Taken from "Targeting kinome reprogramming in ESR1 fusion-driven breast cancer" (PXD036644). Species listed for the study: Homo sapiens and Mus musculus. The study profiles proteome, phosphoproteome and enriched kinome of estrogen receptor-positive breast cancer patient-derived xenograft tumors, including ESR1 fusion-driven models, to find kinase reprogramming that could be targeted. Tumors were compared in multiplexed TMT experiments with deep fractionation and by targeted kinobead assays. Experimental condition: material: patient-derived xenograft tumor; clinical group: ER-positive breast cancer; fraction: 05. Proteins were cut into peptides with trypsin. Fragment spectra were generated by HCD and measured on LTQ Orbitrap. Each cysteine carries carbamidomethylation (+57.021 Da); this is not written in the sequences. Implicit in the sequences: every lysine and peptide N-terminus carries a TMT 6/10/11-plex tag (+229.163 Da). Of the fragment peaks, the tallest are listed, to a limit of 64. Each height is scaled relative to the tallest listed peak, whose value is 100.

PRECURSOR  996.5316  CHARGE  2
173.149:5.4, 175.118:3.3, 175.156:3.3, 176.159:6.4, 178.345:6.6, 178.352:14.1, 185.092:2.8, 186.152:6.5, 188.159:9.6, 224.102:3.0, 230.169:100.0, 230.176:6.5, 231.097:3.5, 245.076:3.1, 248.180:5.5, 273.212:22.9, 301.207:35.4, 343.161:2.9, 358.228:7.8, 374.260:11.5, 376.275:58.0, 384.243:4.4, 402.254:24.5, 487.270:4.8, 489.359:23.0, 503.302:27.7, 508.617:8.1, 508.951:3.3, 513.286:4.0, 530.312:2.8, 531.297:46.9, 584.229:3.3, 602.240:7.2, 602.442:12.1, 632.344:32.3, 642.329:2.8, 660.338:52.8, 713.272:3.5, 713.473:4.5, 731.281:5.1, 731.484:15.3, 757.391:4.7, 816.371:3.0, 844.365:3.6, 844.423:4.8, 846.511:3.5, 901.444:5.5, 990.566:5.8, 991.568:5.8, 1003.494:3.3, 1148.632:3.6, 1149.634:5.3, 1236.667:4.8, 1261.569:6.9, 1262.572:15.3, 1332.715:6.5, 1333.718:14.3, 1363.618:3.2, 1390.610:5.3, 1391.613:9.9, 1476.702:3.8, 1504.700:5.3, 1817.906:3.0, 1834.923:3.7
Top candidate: ATEEPSGTGSDELIK
Est. probability: 99%
Lower-ranked matches: none found
PTMs: only the fixed ones; Mass error: +1.1 ppm; Cleavages seen: 13 of 14; Measured neutral mass: 1991.049 Da; Stretches of unproven order: G9-S10
Fragment ions:
185.09 int(PS)
230.17 tag ion
231.10 int(TE)
245.08 int(DE)
273.21 a1
301.21 b1
343.16 int(PSGT)
374.26 a2
376.28 y1
384.24 b2-H2O
402.25 b2
487.27 y7-NH3++
489.36 y2
503.30 a3
513.29 b3-H2O
531.30 b3
602.44 y3
632.34 a4
642.33 b4-H2O
660.34 b4
713.47 y4-H2O
731.48 y4
757.39 b5
844.42 b6
846.51 y5
901.44 b7
990.57 y7
991.57 y7 iso1
1148.63 y9
1261.57 b11
1332.72 y11
1390.61 b12